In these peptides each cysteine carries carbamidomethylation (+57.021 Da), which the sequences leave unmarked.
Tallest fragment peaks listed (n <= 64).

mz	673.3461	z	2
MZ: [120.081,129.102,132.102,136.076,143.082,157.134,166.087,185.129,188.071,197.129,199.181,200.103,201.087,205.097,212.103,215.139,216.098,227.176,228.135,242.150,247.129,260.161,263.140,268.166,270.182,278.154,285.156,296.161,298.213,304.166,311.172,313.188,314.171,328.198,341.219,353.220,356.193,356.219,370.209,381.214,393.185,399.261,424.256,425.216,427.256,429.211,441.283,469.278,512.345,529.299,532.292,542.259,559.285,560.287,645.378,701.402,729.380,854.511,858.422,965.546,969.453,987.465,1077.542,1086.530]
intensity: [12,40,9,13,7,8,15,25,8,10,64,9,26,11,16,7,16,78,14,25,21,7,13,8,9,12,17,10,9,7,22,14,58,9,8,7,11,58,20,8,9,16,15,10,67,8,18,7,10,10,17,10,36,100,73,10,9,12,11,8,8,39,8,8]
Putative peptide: KTEGIAEEEVQL
Assignment confidence: 0.90
Monoisotopic mass: 1344.6773 Da; Precursor error: +0.3 ppm; Matched intensity: 11%; Bonds covered: 6 of 11; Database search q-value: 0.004; Observed mass: 1344.678 Da; Cleavage: one end was not made by the enzyme
Fragment annotation: 987.465 = b9, 242.150 = y2-H2O, 858.422 = b8, 529.299 = b5, 132.102 = y1, 729.380 = b7, 341.219 = y3-H2O, 969.453 = b9-H2O, 1086.530 = b10, 260.161 = y2

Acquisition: This one is from Caenorhabditis elegans. Experimental condition: strain: syp-4::ha(ie29); gfp::cosa-1(meIs8); genotype: HA-tagged SYP-4, GFP-tagged COSA-1; material: meiotic nuclei from germline; time: young adult (48 hours after L1); medium: peptone-enriched nematode growth medium with E. coli OP50; treatment: bait: anti-HA antibody (SYP-4::HA); extract: anti-HA immunoprecipitation, in-gel digestion. Cleaved with chymotrypsin.